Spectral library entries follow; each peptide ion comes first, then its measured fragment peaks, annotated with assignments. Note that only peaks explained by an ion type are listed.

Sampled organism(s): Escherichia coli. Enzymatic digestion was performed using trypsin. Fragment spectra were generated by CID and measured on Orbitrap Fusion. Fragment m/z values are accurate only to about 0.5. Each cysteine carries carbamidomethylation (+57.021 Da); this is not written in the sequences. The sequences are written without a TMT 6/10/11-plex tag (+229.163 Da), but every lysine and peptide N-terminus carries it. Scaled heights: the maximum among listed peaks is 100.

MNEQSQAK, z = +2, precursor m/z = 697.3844
333.2 6 a1
361.2 14 b1
376.3 21 y1
447.3 20 y2
475.1 12 b2
476.1 4 b2 iso1
557.3 8 y3-H2O
575.2 12 y3
604.2 31 b3
605.1 8 b3 iso1
662.4 23 y4
688.6 100 precursor-H2O²⁺
732.3 19 b4
773.4 9 y5-NH3
790.4 39 y5
819.3 12 b5
919.5 14 y6
920.3 5 y6 iso1
929.4 4 b6-H2O
947.4 22 b6
948.5 4 b6 iso1
1016.5 6 y7-NH3
1018.4 33 b7
1033.5 44 y7
1034.4 4 y7 iso1
Probability: 99%

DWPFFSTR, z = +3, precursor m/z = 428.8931
255.5 26 y4²⁺
314.7 99 b3²⁺
363.2 32 y3
364.3 8 y3 iso1
379.3 22 b4-H2O²⁺
388.0 56 b4²⁺
461.7 13 b5²⁺ or y7-H2O²⁺
510.3 100 y4
511.2 15 y4 iso1
531.2 9 b2
657.3 11 y5
658.2 5 y5 iso1
775.4 21 b4
776.3 10 b4 iso1
Probability: 95%

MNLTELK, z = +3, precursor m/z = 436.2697
245.3 13 y2²⁺
309.7 14 y3²⁺
336.2 17 b4-H2O²⁺
345.2 34 b4²⁺
360.2 9 y4²⁺
376.2 100 y1
377.3 16 y1 iso1
400.8 82 b5-H2O²⁺
409.9 27 b5²⁺
430.3 85 precursor-H2O³⁺
457.2 11 b2-H2O or b6-H2O²⁺
466.3 74 b6²⁺
475.4 6 b2
489.4 40 y2
490.3 5 y2 iso1
588.3 13 b3
618.3 25 y3
619.3 5 y3 iso1
689.5 13 b4
818.4 40 b5
819.5 12 b5 iso1
Probability: 98%

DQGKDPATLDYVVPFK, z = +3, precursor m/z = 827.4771
345.2 4 b1
376.2 10 y1
501.9 83 b5²⁺
585.7 6 b7²⁺
620.4 90 y3
621.4 26 y3 iso1
683.9 5 b9-H2O²⁺
693.0 9 b9²⁺
719.4 29 y4
720.5 5 y4 iso1
750.5 100 b10²⁺
818.5 11 y5
831.9 12 b11²⁺
881.6 92 b12²⁺
930.9 84 b13²⁺
981.6 21 y6
982.4 6 y6 iso1
984.5 3 b5-H2O
1002.5 13 b5
1003.4 4 b5 iso1
1053.1 4 b15²⁺
1096.6 5 y7
1478.8 27 y11
1479.8 12 y11 iso1
Probability: 99%

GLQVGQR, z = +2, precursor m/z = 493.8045
158.1 6 y1-NH3
175.0 24 y1
287.2 9 b1
372.2 6 a2
400.2 9 b2
459.2 10 y4
485.0 100 precursor-H2O²⁺
528.3 53 b3
587.2 10 y5
609.4 5 b4-H2O
610.2 8 b4-NH3
627.4 63 b4
684.4 42 b5
685.5 6 b5 iso1
700.3 6 y6
784.4 12 a6
812.4 66 b6
813.5 7 b6 iso1
Probability: 99%